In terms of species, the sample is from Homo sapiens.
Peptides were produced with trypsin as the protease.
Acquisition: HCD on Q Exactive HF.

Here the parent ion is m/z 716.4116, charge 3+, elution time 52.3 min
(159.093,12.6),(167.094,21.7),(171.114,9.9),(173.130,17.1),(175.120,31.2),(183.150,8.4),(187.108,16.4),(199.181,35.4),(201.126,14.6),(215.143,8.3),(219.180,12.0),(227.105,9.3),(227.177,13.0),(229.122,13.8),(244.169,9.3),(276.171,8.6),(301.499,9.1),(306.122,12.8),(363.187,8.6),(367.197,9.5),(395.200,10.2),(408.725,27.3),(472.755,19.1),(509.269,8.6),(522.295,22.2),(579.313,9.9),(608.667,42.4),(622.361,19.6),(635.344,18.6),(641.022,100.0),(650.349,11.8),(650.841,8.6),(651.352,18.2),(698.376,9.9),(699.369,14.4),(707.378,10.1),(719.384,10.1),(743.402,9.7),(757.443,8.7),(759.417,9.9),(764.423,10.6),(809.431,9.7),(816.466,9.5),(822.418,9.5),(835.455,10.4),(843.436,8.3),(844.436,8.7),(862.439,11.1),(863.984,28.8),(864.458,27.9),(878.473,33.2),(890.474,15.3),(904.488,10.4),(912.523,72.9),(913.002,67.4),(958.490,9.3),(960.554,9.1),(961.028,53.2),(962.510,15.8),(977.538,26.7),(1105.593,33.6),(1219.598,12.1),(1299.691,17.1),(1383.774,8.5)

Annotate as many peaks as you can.
y17^2 at 961.03, y16^3 at 608.67, a2 at 199.18, y9 at 1105.59, y7 at 878.47, y1 at 175.12, y8 at 977.54, y4 at 522.30, b7 at 622.36, y5 at 651.35, y10 at 1299.69, b2 at 227.18, y10^2 at 650.35, y6 at 764.42, y14^2 at 835.46, y11-NH3^2 at 698.38, int PPGSGI at 509.27, b13 at 1383.77

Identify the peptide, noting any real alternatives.
- IIPPGSGIIH(+57.02)QVNLEYLAR (highly likely, 90%)